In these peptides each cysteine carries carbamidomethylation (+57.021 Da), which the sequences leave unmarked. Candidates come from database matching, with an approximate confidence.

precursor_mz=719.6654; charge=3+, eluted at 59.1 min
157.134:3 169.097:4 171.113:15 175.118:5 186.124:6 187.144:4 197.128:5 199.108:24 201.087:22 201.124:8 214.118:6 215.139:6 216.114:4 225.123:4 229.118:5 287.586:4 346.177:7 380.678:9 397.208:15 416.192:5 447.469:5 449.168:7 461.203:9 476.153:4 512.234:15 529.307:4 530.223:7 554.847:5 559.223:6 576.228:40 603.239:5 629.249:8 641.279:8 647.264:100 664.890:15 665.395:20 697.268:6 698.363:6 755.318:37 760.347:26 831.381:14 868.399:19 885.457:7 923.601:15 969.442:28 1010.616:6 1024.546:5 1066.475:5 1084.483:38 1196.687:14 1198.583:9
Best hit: (+26)-TAFDDAIAELDTLNEDSYK - 90%
Mods: an acetaldehyde adduct on the N-terminus
Calculated mass: 2155.9797 Da
Mass error: -2.5 ppm
Share of listed intensity explained: 71%
Bonds covered: 14 of 18
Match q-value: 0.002
Taxon: Mus musculus
Precursor neutral mass: 2155.974 Da
Peak assignments:
171.11 a2
187.14 internal-TL-CO
197.13 internal-TL-H2O
199.11 b2
201.09 internal-AE
201.12 internal-LD-CO
215.14 internal-TL
229.12 internal-LD
346.18 b3
397.21 y3
449.17 internal-AFDD
461.20 b4
512.23 y4
576.23 b5
629.25 b6-H2O
641.28 y5
647.26 b6
755.32 y6
760.35 b7
831.38 b8
868.40 y7
969.44 y8
1066.48 y9-H2O
1084.48 y9

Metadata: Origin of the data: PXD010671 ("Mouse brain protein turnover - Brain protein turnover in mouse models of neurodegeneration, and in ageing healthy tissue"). Material from Mus musculus was analysed. The sample: medium: heavy lysine (13C6-lysine) diet. The peptides result from digestion with trypsin. How were the spectra acquired? On Q Exactive, using HCD.